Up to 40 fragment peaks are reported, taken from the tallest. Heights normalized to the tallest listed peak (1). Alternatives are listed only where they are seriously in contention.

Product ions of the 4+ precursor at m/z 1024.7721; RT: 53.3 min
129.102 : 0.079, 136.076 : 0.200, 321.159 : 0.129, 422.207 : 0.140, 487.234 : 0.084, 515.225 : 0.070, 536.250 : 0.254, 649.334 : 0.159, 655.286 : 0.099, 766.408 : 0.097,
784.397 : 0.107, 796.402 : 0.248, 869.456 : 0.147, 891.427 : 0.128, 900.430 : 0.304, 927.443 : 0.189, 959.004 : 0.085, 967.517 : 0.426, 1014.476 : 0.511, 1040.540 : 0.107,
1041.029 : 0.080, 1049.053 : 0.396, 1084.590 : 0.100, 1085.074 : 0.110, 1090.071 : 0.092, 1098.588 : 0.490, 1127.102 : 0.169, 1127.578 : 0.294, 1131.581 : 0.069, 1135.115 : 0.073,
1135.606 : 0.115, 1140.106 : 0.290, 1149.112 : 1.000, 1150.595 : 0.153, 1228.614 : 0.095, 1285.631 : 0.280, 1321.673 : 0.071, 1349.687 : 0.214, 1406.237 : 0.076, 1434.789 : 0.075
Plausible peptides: {"QADWDAALRGVRLDGLPVYVTPGSCGLGTLSMFLNTC(pam)K": "tentative, 40%"}
Labelled peaks:
- 129.102: y1-H2O
- 136.076: imm Y
- 321.159: y2
- 422.207: y3
- 536.250: y4
- 649.334: y5
- 766.408: b21 3+
- 784.397: b14 2+
- 796.402: y6
- 869.456: b16 2+
- 891.427: y17-H2O 2+
- 900.430: y17 2+
- 927.443: y7
- 959.004: b18-NH3 2+
- 967.517: b18 2+
- 1014.476: y8
- 1040.540: b19-NH3 2+
- 1049.053: b19 2+
- 1090.071: b20-NH3 2+
- 1098.588: b20 2+
- 1140.106: b21-H2O 2+
- 1149.112: b21 2+
- 1228.614: y10
- 1285.631: y11
- 1321.673: b12-H2O
- 1349.687: b26 2+

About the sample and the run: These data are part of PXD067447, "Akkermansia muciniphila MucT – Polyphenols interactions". The origin of the sample is Akkermansia muciniphila ATCC BAA-835. The sample: strain: MucT (ATCC BAA-835); material: cells; medium: basal medium; treatment: vehicle control; time: 21 h. The digest was prepared with trypsin. Instrument: Orbitrap Exploris 480 (fragmentation by HCD).